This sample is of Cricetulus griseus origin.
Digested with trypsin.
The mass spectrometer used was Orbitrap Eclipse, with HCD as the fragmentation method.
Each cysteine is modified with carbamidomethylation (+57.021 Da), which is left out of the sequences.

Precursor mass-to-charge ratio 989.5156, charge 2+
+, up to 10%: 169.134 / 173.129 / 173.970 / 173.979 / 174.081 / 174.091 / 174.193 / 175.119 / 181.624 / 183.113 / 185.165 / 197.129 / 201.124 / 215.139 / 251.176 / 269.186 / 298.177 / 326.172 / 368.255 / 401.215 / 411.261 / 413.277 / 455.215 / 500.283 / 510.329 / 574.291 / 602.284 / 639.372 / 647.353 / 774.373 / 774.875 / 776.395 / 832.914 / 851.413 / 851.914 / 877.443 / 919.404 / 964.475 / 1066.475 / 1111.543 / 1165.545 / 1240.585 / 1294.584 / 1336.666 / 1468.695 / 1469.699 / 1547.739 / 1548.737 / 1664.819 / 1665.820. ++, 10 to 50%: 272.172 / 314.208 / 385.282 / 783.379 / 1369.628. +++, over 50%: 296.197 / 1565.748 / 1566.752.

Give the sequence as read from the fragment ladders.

Precursor neutral mass is 1977.017 Da (m/z 989.5156, charge state 2+).

y series read C-terminus first; origin at water plus a proton (19.018):
y1 175.119: +156.101 = R
y2 272.172: +97.053 = P
y3 401.215: +129.043 = E
y4 500.283: +99.068 = V
y5 647.353: +147.070 = F
y6 776.395: +129.042 = E
y7 877.443: +101.048 = T
y8 964.475: +87.032 = S
y9 1111.543: +147.068 = F
y10 1240.585: +129.042 = E
y11 1369.628: +129.043 = E
y12 1468.695: +99.067 = V
y13 1565.748: +97.053 = P
y14 1664.819: +99.071 = V
Interval from the last y ion to the full peptide (MH+): 313.20 = an unresolved gap

b ladder (N-terminus first), start = proton (1.007):
b2 201.124: +200.117 = a mass that would fit L/I + S, or T + V
b3 314.208: +113.084 = L/I
b4 413.277: +99.069 = V
b5 510.329: +97.052 = P

From these steps alone: [200.117]LVPVEEFSTEFVEPR. L stands for leucine or isoleucine, which have the same mass.

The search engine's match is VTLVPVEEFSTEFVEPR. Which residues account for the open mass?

200.117 = VT (calculated 200.116)
The peptide's calculated mass is 1977.010 Da.

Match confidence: confident
Fragment assignments:
169.13  int. VP-CO
173.13  a2
175.12  y1
183.11  b2-H2O
197.13  int. VP
201.12  b2
215.14  int. TL
272.17  y2
296.20  b3-H2O
314.21  b3
326.17  int. PVE
385.28  a4
401.22  y3
411.26  int. TLVP
413.28  b4
455.22  int. PVEE
500.28  y4
510.33  b5
602.28  int. PVEEF
647.35  y5
774.37  y13-H2O^2
774.88  y13-H2O^2+i
776.40  y6
783.38  y13^2
832.91  y14^2
877.44  y7
964.48  y8
1111.54  y9
1240.59  y10
1369.63  y11
1468.70  y12
1469.70  y12+i
1547.74  y13-H2O
1548.74  y13-NH3
1565.75  y13
1566.75  y13+i
1664.82  y14
1665.82  y14+i